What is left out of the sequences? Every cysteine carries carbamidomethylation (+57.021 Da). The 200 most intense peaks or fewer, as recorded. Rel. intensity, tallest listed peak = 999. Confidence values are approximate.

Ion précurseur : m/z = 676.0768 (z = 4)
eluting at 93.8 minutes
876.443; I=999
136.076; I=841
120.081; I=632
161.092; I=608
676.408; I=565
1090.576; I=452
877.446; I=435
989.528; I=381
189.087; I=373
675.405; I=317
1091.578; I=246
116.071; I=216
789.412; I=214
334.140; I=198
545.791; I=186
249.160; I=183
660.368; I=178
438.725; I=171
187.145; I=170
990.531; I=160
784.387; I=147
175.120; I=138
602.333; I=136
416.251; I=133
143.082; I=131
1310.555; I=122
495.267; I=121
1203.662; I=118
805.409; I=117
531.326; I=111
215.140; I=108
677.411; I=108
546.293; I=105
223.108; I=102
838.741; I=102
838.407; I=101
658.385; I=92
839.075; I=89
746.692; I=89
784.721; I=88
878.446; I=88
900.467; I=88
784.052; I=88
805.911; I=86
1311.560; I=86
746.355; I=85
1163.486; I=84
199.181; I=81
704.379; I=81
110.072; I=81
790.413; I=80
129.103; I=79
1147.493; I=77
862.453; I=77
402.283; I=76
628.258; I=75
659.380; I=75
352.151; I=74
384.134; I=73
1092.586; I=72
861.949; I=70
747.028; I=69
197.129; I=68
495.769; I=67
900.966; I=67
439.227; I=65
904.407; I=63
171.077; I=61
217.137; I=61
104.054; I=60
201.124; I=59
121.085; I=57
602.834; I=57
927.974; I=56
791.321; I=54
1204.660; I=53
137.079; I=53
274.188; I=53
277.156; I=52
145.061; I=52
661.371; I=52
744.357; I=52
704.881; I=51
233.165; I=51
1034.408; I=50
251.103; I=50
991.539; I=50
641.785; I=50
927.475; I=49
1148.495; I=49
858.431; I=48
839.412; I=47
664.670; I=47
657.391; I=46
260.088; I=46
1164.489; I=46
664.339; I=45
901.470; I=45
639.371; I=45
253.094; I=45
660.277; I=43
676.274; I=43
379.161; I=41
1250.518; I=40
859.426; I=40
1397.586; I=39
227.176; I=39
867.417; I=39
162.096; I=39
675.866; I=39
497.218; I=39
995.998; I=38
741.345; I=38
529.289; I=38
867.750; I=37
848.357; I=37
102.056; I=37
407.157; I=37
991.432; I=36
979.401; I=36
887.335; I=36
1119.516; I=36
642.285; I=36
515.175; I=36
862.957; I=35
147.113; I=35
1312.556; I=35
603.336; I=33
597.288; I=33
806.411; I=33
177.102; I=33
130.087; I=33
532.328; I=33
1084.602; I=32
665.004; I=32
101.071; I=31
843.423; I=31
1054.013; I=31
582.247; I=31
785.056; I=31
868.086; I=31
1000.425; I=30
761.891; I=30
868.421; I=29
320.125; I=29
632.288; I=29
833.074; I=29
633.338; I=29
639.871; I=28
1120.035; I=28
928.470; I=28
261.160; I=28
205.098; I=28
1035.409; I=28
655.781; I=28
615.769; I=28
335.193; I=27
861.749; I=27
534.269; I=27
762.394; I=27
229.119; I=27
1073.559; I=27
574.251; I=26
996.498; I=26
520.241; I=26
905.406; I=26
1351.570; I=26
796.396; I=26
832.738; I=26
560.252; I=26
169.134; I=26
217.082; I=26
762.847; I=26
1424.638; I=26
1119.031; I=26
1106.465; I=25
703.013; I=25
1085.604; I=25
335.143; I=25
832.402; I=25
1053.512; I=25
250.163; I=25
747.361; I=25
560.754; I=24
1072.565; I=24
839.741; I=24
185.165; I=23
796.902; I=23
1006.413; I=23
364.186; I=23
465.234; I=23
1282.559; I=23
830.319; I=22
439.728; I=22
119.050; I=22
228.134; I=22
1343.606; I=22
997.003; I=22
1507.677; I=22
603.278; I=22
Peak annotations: 175.120: y1 +R, 274.188: y2 +V, 402.283: y3 +K, 531.326: y4 +E, 660.368: y5 +E, 789.412: y6 +E, 876.443: y7 +S, 438.725: y7++, 989.528: y8 +I, 495.267: y8++, 1090.576: y9 +T, 545.791: y9++, 1203.662: y10 +L, 602.333: y10++, 704.379: y12++ +GF, 761.891: y13++ +D, 805.409: y14++ +S, 861.949: y15++ +I, 927.475: y16++ +M, 995.998: y17++ +H, 664.339: y17+++, 1053.512: y18++ +D, 1119.031: y19++ +M, 746.355: y19+++, 784.052: y20+++ +I, 838.407: y21+++ +Y, 867.417: y22+++ +S, 189.087: b2 +TS, 352.151: b3 +Y, 465.234: b4 +I, 848.357: b7 +MDH, 979.401: b8 +M, 1351.570: b12, 858.431: y7-H2O, 1072.565: y9-H2O, 1073.559: y9-NH3, 796.396: y14-H2O++, 171.077: b2-H2O, 334.140: b3-H2O, 161.092: a2, 177.102: internal-GF-CO, 187.145: internal-LT-CO, 197.129: internal-LT-H2O, 201.124: internal-IS, 205.098: internal-GF, 215.140: internal-LT, 217.082: internal-SE, 223.108: internal-SY-CO, 233.165: internal-FL-CO, 249.160: internal-YI-CO, 251.103: internal-SY, 253.094: internal-DH, 260.088: internal-SDG, 261.160: internal-FL, 277.156: internal-YI, 320.125: internal-DGF, 364.186: internal-SYI, 384.134: internal-MDH, 407.157: internal-SDGF, 497.218: internal-IMDH, 515.175: internal-MDHM, 102.056: imm E, 104.054: imm M, 110.072: imm H, 120.081: imm F, 136.076: imm Y, 121.085: imm F isotope, 137.079: imm Y isotope, 162.096: a2 isotope, 250.163: internal-YI-CO isotope, 335.143: b3-H2O isotope, 439.227: y7++ isotope, 439.728: y7++ 2nd isotope, 495.769: y8++ isotope, 532.328: y4 isotope, 546.293: y9++ isotope, 602.834: y10++ isotope, 603.336: y10++ 2nd isotope, 661.371: y5 isotope, 664.670: y17+++ isotope, 665.004: y17+++ 2nd isotope, 704.881: y12++ isotope, 746.692: y19+++ isotope, 747.028: y19+++ 2nd isotope, 747.361: y19+++ 3rd isotope, 762.394: y13++ isotope, 784.387: y20+++ isotope, 784.721: y20+++ 2nd isotope, 785.056: y20+++ 3rd isotope, 790.413: y6 isotope, 796.902: y14-H2O++ isotope, 805.911: y14++ isotope, 806.411: y14++ 2nd isotope, 838.741: y21+++ isotope, 839.075: y21+++ 2nd isotope, 839.412: y21+++ 3rd isotope, 862.453: y15++ isotope, 862.957: y15++ 2nd isotope, 867.750: y22+++ isotope, 868.086: y22+++ 2nd isotope, 868.421: y22+++ 3rd isotope, 877.446: y7 isotope, 878.446: y7 2nd isotope, 927.974: y16++ isotope, 928.470: y16++ 2nd isotope, 990.531: y8 isotope, 991.539: y8 2nd isotope, 996.498: y17++ isotope, 997.003: y17++ 2nd isotope, 1054.013: y18++ isotope, 1091.578: y9 isotope, 1092.586: y9 2nd isotope, 1204.660: y10 isotope
Hits: {"TSYIMDHMISDGFLTISEEEKVR": 0.99}
Modified residues: none
Chemical formula: C117H185N29O40S2
Calculated monoisotopic mass: 2700.2775 Da
Error: +0.2 ppm
Share of listed intensity explained: 71%
Bonds covered: 22 of 22
Protein's organism: Homo sapiens
Neutral mass: 2700.278 Da
Order not fixed by the main ion series: none

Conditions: The sample was prepared from Homo sapiens. Recorded for this sample: material: kidney tissue; method: LC-MS/MS, Q Exactive HF. Protein digestion was performed with trypsin. Fragmentation: HCD.